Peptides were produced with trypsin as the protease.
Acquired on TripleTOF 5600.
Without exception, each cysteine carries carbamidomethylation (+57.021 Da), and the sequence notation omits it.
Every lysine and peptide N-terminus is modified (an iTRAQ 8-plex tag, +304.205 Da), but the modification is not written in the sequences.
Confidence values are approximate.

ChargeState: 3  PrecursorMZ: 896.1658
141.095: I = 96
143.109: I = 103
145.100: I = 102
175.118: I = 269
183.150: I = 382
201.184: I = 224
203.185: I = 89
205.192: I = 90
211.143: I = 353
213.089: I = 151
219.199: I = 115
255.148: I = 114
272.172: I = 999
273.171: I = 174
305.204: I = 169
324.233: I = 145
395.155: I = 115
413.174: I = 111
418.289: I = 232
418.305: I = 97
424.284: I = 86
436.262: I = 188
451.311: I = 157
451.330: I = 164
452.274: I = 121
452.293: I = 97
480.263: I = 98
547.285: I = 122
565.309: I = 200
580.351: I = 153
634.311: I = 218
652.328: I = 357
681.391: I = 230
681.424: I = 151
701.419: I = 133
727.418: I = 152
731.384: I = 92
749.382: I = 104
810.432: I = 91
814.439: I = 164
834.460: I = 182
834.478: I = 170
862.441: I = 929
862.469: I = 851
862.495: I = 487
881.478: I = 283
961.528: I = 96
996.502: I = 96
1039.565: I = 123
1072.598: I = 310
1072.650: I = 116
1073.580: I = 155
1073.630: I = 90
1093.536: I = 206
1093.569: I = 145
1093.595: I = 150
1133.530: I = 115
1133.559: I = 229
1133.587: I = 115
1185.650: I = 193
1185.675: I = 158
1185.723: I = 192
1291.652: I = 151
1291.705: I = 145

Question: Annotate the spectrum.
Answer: 451.311 y1, 580.351 y2, 681.391 y3, 810.432 y4, 881.478 y5, 996.502 y6, 1093.569 y7, 547.285 y7^2+, 1291.652 y9, 652.328 b3, 749.382 b4, 862.469 b5, 1072.598 b7, 1185.675 b8, 634.311 b3-18, 731.384 b4-18, 834.460 a5

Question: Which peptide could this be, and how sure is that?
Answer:
* MESPIPILPLPTPDAETEK, probability 0.99

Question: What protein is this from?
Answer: Septin (SEPTIN5, A0ABI7YMP8), residues 373 to 391.

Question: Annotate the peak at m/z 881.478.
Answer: The ion at m/z 881.478 is y5, corresponding to the last 5 residues (AETEK), charge 1+.

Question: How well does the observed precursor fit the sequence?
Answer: The expected m/z is 896.1660, making the error -0.2 ppm.